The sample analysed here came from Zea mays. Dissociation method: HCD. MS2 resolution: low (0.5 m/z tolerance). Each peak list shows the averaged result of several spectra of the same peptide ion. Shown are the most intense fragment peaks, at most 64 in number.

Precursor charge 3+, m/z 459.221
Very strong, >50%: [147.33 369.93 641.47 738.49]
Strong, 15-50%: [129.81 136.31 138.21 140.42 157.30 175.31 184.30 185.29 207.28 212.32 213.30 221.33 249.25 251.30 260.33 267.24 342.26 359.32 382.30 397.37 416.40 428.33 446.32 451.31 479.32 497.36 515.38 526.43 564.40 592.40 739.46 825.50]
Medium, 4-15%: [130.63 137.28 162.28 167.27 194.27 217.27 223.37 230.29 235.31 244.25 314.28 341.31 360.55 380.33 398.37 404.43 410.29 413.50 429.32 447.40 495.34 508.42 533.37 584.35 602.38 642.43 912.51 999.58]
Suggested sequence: QTFSSSPDEHLK (confident)
Bond coverage: 10 of 11
Order taken from the database: Q1-T2
Assigned peaks: 147.33 = y1, 260.33 = y2, 397.37 = y3, 526.43 = y4, 641.47 = y5, 738.49 = y6, 369.93 = y6++, 825.50 = y7, 413.50 = y7++, 912.51 = y8, 999.58 = y9, 230.29 = b2, 380.33 = y3-NH3, 508.42 = y4-H2O, 446.32 = b4-H2O, 533.37 = b5-H2O, 359.32 = b3-H2O or b7-H2O++, 398.37 = y3 13C, 642.43 = y5 13C, 739.46 = y6 13C